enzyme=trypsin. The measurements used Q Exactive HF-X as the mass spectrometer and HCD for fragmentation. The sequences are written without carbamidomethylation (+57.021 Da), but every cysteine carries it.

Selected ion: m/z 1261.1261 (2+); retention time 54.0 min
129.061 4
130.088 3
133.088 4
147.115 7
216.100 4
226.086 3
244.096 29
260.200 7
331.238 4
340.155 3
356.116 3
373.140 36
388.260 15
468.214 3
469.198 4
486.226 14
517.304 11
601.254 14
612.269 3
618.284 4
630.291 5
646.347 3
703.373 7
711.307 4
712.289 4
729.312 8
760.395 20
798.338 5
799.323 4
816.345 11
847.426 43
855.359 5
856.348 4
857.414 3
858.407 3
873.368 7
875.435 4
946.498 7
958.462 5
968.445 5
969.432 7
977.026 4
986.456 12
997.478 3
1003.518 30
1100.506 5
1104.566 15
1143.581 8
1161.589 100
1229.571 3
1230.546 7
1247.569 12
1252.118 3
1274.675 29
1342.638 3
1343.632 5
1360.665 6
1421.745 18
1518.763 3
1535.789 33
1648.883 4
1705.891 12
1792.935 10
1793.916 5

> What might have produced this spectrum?
* NEELDQSGINFIGTGVSGGEEGALK (firm)

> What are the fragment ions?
{"y1": 147.115, "y2": 260.200, "y3": 331.238, "y4": 388.260, "y5": 517.304, "y6": 646.347, "y7": 703.373, "y8": 760.395, "y9": 847.426, "y10": 946.498, "y11": 1003.518, "y12": 1104.566, "y13": 1161.589, "y14": 1274.675, "y15": 1421.745, "y16": 1535.789, "y17": 1648.883, "y18": 1705.891, "y19": 1792.935, "b2": 244.096, "b3": 373.140, "b4": 486.226, "b5": 601.254, "b6": 729.312, "b7": 816.345, "b8": 873.368, "b9": 986.456, "b10": 1100.506, "b11": 1247.569, "b12": 1360.665, "y1-NH3": 130.088, "y13-H2O": 1143.581, "y16-NH3": 1518.763, "b2-H2O": 226.086, "b3-NH3": 356.116, "b4-H2O": 468.214, "b4-NH3": 469.198, "b6-H2O": 711.307, "b6-NH3": 712.289, "b7-H2O": 798.338, "b7-NH3": 799.323, "b8-H2O": 855.359, "b8-NH3": 856.348, "b9-H2O": 968.445, "b9-NH3": 969.432, "b11-NH3": 1230.546, "b12-H2O": 1342.638, "b12-NH3": 1343.632, "a2": 216.100, "a9": 958.462, "precursor-H2O++": 1252.118}

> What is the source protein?
6-phosphogluconate dehydrogenase, decarboxylating (gndA, A0AAW8RB74, Carnobacterium divergens), residues 112 to 136 (shared; other genes: 1).